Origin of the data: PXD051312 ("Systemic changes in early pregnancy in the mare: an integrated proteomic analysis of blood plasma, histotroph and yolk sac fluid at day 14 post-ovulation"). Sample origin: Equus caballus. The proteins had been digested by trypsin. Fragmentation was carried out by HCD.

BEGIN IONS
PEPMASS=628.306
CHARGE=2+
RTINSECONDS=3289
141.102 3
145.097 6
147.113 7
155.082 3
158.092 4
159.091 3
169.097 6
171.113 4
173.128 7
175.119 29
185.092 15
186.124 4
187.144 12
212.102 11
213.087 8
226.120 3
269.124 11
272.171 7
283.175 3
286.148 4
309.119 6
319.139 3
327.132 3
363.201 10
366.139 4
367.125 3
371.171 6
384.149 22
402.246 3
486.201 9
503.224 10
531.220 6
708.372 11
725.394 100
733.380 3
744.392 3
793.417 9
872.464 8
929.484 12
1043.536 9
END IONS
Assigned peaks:
158.092  y1-NH3
175.119  y1
185.092  a2
212.102  internal-PN
213.087  b2
269.124  internal-PNG
286.148  y2-NH3
309.119  b3-H2O
319.139  internal-NGF
327.132  b3
363.201  y6²⁺
366.139  b4-H2O
367.125  b4-NH3
384.149  b4
402.246  y3
503.224  a5
531.220  b5
708.372  y6-NH3
725.394  y6
872.464  y7
929.484  y8
1043.536  y9
Plausible peptides:
1. DPNGFPPEVQR (0.99)
Molecular formula: C55H82N16O18; Share of listed intensity explained: 75%; Backbone bonds with an ion: 6 of 10; Observed mass: 1254.597 Da; Order taken from the database: D1-P2, P6-E8, V9-Q10